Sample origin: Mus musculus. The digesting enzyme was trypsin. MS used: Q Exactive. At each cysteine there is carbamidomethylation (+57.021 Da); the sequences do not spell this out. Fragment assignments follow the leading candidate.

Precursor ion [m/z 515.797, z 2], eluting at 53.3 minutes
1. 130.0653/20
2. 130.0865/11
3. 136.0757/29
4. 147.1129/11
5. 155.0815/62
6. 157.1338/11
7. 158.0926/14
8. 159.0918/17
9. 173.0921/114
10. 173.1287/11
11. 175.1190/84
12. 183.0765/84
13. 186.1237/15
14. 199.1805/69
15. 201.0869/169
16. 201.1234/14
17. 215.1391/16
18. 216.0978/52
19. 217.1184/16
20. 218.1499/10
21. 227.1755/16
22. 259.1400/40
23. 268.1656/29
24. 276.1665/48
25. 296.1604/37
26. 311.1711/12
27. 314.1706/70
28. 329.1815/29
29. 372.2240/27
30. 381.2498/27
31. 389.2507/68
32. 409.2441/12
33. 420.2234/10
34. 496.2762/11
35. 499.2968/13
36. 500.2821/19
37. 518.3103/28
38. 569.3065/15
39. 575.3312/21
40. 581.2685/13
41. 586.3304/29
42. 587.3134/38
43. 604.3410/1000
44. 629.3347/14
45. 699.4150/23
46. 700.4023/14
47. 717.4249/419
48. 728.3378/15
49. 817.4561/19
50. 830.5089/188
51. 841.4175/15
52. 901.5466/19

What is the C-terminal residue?
R, that is, arginine.

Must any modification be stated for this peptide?
None to report.

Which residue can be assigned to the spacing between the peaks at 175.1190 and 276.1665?
Gap of 101.0475 observed, consistent with residue mass 101.0477 for threonine (T).

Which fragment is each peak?
175.1190 (y1), 276.1665 (y2), 389.2507 (y3), 604.3410 (y5), 717.4249 (y6), 830.5089 (y7), 901.5466 (y8), 201.0869 (b2), 314.1706 (b3), 158.0926 (y1-17), 259.1400 (y2-17), 372.2240 (y3-17), 499.2968 (y4-18), 500.2821 (y4-17), 586.3304 (y5-18), 587.3134 (y5-17), 699.4150 (y6-18), 700.4023 (y6-17), 183.0765 (b2-18), 296.1604 (b3-18), 409.2441 (b4-18), 496.2762 (b5-18), 173.0921 (a2), 173.1287 (internal IS-28), 199.1805 (internal LI-28), 201.1234 (internal IS), 215.1391 (internal LT), 216.0978 (internal SQ), 227.1755 (internal LI), 311.1711 (internal ISQ-18), 329.1815 (internal ISQ)

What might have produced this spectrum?
EALISQLTR, very high

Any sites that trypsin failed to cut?
No missed cleavages.